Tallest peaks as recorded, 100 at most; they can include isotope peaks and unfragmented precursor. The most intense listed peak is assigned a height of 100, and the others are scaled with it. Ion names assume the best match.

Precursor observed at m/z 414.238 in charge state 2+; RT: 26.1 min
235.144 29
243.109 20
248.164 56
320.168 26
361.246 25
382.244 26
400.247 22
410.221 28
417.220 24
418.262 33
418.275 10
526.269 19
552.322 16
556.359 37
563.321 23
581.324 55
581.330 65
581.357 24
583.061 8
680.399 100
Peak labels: 248.164 y2; 361.246 y3; 418.262 y4; 563.321 y5-H2O; 581.330 y5; 680.399 y6
Possible peptides:
#1 FVYGLTK [firm, 99%]
Explained intensity: 47% | From protein: Oxidoreductase, short chain dehydrogenase/reductase family (BruAb1_0238, Q57FD9) | Precursor neutral mass: 826.461 Da

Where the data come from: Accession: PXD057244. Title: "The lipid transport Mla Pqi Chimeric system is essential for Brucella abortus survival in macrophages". The biological source of the sample is Brucella abortus. Conditions of this sample: material: cell lysate; extract: Strep-tag affinity pull-down of MpcA (MagStrep XT beads). The peptides come from proteins digested with trypsin. Acquisition was done on timsTOF Pro.